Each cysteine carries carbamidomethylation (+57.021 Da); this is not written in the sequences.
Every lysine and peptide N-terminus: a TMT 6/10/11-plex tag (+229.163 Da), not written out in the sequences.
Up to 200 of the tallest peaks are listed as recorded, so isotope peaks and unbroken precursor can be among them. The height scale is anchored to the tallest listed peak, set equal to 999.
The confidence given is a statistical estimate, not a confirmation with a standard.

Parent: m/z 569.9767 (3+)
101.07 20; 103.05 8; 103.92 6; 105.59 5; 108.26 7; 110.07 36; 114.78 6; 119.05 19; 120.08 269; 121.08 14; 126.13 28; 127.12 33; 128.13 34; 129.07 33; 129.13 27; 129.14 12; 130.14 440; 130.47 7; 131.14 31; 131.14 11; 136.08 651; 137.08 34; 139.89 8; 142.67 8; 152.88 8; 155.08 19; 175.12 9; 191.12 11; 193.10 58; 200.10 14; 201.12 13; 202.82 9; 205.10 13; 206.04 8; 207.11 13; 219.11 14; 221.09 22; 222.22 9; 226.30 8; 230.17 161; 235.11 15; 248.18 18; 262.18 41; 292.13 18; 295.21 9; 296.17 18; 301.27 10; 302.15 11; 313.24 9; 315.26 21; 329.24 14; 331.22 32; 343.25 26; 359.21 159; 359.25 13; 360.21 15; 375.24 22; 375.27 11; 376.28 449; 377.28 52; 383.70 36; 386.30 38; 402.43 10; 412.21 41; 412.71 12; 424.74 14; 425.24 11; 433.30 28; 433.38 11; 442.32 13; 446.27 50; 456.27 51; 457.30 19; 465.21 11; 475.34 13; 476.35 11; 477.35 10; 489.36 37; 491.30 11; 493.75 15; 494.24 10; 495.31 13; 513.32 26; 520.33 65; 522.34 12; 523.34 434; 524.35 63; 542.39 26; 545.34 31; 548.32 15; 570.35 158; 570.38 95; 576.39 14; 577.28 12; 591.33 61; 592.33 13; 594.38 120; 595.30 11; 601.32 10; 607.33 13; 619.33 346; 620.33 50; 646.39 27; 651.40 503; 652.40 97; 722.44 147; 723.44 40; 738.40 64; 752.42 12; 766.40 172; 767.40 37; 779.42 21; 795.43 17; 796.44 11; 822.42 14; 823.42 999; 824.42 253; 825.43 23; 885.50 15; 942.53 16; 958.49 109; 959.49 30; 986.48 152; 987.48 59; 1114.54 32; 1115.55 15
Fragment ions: 101.07 (int AG-CO), 120.08 (imm F), 121.08 (imm F 13C), 126.13 (tag reporter), 127.12 (tag reporter), 128.13 (tag reporter), 129.07 (int AG), 129.13 (tag reporter), 129.14 (tag reporter), 130.14 (tag reporter), 131.14 (tag reporter), 131.14 (tag reporter), 136.08 (imm Y), 137.08 (imm Y 13C), 191.12 (int AF-CO), 193.10 (int GY-CO), 200.10 (int AGA), 205.10 (int FG), 207.11 (int YA-CO), 219.11 (int AF), 221.09 (int GY), 230.17 (tag ion), 235.11 (int YA), 262.18 (y2++), 292.13 (int GYA), 331.22 (a1+), 359.21 (b1+), 359.25 (y1-NH3+), 360.21 (b1+ 13C), 376.28 (y1+), 377.28 (y1+ 13C), 456.27 (b2+), 465.21 (int PYFG), 523.34 (y2+), 524.35 (y2+ 13C), 591.33 (a3+), 594.38 (y3+), 601.32 (b3-H2O+), 619.33 (b3+), 620.33 (b3+ 13C), 651.40 (y4+), 652.40 (y4+ 13C), 722.44 (y5+), 723.44 (y5+ 13C), 738.40 (a4+), 766.40 (b4+), 767.40 (b4+ 13C), 795.43 (a5+), 823.42 (b5+), 824.42 (b5+ 13C), 825.43 (b5+ 13C2), 885.50 (y6+), 942.53 (y7+), 958.49 (a6+), 959.49 (a6+ 13C), 986.48 (b6+), 987.48 (b6+ 13C), 1114.54 (b8+), 1115.55 (b8+ 13C)
Best candidate: EPYFGYAGAFK 99%
Modifications: only the fixed ones
Formula: C78[13C]8H120N14[15N]2O20
Calculated mass: 1706.9074 Da
Cleavages seen: 10 of 10
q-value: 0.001
Protein: Lactotransferrin (LTF, A0ABI7ZHK1)
Organism: Felis catus
Precursor neutral mass: 1706.908 Da
Peptide ends: one end was not made by the enzyme

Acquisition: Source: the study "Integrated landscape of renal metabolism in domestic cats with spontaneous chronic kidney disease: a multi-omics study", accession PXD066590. The sample was taken from Felis catus. The digestion used trypsin. Recorded on Orbitrap Fusion Lumos.